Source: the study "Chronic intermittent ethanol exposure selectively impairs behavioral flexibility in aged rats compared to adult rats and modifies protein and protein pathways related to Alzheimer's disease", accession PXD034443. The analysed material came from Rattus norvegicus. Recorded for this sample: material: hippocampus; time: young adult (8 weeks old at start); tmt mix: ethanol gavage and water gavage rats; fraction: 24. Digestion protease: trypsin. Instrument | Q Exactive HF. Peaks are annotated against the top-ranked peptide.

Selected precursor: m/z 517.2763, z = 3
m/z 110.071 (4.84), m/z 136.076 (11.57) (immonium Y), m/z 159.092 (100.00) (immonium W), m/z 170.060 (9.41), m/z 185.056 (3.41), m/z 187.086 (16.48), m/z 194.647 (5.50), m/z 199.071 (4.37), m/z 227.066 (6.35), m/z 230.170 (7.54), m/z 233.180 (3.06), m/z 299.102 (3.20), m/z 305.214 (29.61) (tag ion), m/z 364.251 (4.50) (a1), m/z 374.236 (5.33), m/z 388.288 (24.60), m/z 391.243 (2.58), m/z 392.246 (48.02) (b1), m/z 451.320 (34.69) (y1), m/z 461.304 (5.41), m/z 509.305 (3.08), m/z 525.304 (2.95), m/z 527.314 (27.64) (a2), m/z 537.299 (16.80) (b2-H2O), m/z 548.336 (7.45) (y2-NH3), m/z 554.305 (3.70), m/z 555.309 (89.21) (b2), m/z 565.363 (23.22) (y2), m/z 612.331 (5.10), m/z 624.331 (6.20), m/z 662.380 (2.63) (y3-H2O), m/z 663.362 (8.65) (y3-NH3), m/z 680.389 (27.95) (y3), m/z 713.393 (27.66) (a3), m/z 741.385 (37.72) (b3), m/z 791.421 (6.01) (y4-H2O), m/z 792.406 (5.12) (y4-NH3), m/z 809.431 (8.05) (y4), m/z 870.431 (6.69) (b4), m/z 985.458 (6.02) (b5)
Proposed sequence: (+304.21)-SYWEDNK(+304.21) - 0.99
Monoisotopic mass: 1548.8070 Da
Mass error: +0.1 ppm
Cleavages seen: 6 of 6
Organism: Rattus norvegicus
Neutral mass: 1548.807 Da
Order taken from the database: none